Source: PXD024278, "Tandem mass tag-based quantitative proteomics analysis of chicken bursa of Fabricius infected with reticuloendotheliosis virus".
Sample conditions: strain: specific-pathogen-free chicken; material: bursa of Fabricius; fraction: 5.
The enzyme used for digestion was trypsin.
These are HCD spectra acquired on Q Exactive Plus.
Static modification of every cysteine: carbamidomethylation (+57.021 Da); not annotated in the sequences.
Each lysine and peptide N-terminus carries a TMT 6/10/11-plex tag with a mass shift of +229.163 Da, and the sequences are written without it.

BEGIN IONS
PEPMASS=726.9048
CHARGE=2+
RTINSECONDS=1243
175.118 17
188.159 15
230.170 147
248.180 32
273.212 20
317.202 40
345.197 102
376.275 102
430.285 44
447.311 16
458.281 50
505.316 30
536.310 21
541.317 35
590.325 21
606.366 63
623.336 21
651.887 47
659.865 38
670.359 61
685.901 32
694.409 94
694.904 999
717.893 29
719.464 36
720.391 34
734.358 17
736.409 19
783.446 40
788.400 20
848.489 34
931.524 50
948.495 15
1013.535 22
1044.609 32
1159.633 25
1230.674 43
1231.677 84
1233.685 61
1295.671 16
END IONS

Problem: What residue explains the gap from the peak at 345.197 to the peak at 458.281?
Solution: Delta = 113.084; match: leucine or isoleucine (L/I) (residue mass 113.084).

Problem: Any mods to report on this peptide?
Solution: Yes, this peptide has oxidation on M3.

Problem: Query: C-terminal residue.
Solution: Lysine (K)

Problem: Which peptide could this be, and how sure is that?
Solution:
1) DLM[+15.9949]EITEK	very strong

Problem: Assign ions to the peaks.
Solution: intact tag 230.170 | a1 317.202 | b1 345.197 | y1 376.275 | a2 430.285 | b2 458.281 | y2 505.316 | b3-64 541.317 | y3 606.366 | b4-64 670.359 | p-64^2+ 694.904 | p-18^2+ 717.893 | b4 734.358 | b5-64 783.446 | y5 848.489 | y6-64 931.524 | b6 948.495 | b7-64 1013.535 | y7-64 1044.609